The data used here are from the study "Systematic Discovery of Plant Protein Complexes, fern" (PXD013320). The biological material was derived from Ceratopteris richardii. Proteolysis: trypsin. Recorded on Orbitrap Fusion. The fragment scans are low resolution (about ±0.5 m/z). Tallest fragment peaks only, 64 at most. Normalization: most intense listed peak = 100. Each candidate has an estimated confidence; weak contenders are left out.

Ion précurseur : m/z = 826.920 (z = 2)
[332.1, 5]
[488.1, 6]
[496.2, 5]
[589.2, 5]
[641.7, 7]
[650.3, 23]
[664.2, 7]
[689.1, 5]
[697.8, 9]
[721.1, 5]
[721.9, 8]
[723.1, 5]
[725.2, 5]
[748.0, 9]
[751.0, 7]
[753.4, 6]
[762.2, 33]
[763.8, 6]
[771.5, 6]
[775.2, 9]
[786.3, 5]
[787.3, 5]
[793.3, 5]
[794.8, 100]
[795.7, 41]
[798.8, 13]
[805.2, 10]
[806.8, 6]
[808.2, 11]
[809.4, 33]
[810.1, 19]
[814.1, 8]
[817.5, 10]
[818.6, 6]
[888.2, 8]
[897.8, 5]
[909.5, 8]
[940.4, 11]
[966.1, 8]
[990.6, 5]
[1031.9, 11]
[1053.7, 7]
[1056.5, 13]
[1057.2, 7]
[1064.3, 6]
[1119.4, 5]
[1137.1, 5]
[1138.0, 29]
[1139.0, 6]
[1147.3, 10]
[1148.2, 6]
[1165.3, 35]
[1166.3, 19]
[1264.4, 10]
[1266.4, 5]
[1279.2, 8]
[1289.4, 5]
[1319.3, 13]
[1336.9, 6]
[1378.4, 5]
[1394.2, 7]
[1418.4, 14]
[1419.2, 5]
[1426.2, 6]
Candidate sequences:
#1 GM[+15.9949]LAVYNALDEQGKK - 0.90
Mods: oxidation on M2
Formula: C71H117N19O24S
Intensity explained: 19%
Observed mass: 1651.825 Da
Order taken from the database: M2-A4, Y6-N7, A8-D10, E11-Q12
Interpreted peaks:
mz,ion
332.1,y_3
589.2,y_5
888.2,y_8
1165.3,y_10
1264.4,y_11
798.8,y_14++
488.1,b_5
1064.3,b_10
1378.4,b_13
1147.3,y_10-H2O
808.2,a_8
1148.2,y_10-H2O isotope
1166.3,y_10 isotope